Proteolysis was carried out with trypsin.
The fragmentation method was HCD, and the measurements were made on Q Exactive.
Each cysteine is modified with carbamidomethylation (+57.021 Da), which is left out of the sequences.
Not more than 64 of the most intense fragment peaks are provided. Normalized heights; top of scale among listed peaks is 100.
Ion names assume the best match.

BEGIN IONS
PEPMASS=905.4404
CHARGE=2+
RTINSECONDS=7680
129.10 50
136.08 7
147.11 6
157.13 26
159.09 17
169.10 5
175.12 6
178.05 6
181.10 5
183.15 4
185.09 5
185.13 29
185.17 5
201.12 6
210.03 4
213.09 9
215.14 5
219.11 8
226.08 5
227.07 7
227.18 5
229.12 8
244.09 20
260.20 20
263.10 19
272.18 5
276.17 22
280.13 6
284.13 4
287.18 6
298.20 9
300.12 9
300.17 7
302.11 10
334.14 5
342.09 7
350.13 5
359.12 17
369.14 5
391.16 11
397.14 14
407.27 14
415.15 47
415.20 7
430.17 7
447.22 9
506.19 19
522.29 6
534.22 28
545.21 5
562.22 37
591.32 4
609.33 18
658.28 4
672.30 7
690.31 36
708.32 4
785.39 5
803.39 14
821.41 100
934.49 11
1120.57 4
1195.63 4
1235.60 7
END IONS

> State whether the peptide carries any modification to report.
No, nothing to report.

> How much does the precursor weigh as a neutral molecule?
1808.866 Da, the result of (m/z minus 1.00728) times 2.

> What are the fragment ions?
260.20 is y2 +KL, 407.27 is y3 +F, 522.29 is y4 +D, 609.33 is y5 +S, 821.41 is y7 +PD, 934.49 is y8 +I, 1120.57 is y9 +W, 1235.60 is y10 +D, 185.13 is b2 +LA, 447.22 is b4 +FD, 690.31 is b6 +QD, 591.32 is y5-H2O, 803.39 is y7-H2O, 672.30 is b6-H2O, 157.13 is a2, 300.12 is internal PDS, 334.14 is internal AFD, 350.13 is internal SDF, 359.12 is internal DQD, 391.16 is internal FDQ, 415.15 is internal PDSD, 415.20 is internal DWI, 430.17 is internal QDW, 506.19 is internal FDQD, 562.22 is internal PDSDF, 159.09 is imm. W

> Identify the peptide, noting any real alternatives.
LAFDQDWIPDSDFKL (high)